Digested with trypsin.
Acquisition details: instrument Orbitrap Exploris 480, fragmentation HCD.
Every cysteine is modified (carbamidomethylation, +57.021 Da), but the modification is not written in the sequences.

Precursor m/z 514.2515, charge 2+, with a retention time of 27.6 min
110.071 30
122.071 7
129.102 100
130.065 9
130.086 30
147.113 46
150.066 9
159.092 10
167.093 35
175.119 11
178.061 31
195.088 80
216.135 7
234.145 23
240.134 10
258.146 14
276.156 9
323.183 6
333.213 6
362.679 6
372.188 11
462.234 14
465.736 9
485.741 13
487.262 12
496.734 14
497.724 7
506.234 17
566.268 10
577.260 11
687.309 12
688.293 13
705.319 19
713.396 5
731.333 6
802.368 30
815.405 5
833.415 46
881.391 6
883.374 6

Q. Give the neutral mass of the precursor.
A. 1026.488 Da, from (m/z − 1.00728) × 2.

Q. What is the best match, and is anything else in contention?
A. {"GHKQDWEK": "99%"}

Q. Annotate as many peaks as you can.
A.
147.113: y1
276.156: y2
462.234: y3
577.260: y4
705.319: y5
833.415: y6
485.741: y7(2+)
195.088: b2
323.183: b3
566.268: b5
881.391: b7
129.102: y1-H2O
130.086: y1-NH3
258.146: y2-H2O
687.309: y5-H2O
688.293: y5-NH3
815.405: y6-H2O
167.093: a2
372.188: KQD internal
110.071: imm. H
159.092: imm. W

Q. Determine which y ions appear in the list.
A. y1, y2, y3, y4, y5, y6 and y7.